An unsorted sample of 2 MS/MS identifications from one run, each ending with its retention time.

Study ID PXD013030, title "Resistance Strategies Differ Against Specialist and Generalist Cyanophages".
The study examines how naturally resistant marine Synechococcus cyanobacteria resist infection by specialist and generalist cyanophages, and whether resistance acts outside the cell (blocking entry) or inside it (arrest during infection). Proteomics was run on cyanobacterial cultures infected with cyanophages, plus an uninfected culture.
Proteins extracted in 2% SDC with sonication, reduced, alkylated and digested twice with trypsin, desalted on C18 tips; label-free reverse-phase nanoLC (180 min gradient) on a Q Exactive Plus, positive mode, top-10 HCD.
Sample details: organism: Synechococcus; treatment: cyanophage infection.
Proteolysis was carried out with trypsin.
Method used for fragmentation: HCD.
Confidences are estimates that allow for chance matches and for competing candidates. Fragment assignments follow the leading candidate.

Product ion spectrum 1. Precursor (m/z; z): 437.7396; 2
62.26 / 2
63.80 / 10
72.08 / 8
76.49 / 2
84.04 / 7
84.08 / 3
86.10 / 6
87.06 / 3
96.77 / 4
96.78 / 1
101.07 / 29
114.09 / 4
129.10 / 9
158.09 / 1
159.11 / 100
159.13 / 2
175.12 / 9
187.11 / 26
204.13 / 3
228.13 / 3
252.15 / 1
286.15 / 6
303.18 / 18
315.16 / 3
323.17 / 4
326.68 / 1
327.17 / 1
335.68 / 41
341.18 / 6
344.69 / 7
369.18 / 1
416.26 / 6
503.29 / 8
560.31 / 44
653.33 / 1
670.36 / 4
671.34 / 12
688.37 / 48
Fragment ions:
72.08  imm(V)
84.04  imm(Q-NH3)
86.10  imm(L/I)
101.07  imm(Q)
158.09  y1-NH3
159.11  a2
175.12  y1
187.11  b2
228.13  int. VQ
252.15  y4^2+
286.15  y2-NH3
303.18  y2
315.16  b3
335.68  y6-H2O^2+
344.69  y6^2+
416.26  y3
503.29  y4
560.31  y5
670.36  y6-H2O
671.34  y6-NH3
688.37  y6
Plausible peptides:
* SVQGSIQR | secure
Elution time: 57.9 minutes

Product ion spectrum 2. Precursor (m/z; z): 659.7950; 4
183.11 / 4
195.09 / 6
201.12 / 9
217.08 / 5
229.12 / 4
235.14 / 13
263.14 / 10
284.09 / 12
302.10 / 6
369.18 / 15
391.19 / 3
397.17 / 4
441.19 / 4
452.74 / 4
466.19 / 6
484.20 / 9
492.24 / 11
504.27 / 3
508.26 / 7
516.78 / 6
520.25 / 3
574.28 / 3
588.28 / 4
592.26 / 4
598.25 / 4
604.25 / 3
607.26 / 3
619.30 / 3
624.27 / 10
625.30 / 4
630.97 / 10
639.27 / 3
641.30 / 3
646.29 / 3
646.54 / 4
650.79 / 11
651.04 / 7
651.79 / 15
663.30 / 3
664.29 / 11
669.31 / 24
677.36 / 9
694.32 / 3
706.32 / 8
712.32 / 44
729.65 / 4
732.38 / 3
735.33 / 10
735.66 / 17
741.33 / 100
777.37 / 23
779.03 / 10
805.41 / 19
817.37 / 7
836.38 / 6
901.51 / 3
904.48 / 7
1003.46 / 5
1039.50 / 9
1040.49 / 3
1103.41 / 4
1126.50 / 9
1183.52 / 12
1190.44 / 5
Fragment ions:
183.11  int. LS-H2O
201.12  int. LS
217.08  int. SE
229.12  int. DL
284.09  b3-H2O
302.10  b3
391.19  y3
397.17  b4-H2O
452.74  y7^2+
484.20  b5-H2O
492.24  y4
508.26  y8-NH3^2+
516.78  y8^2+
574.28  y9^2+
588.28  y14^3+
630.97  y15^3+
669.31  y16^3+
677.36  y5
694.32  y11-NH3^2+
712.32  y17^3+
741.33  y18^3+
779.03  y19^3+
805.41  y6
817.37  y20^3+
836.38  y21^3+
904.48  y7
1003.46  y16^2+
Plausible peptides:
* EGDLSEDQSRDEQDQVQK(cam)TTDR | probable
Elution time: 84.4 minutes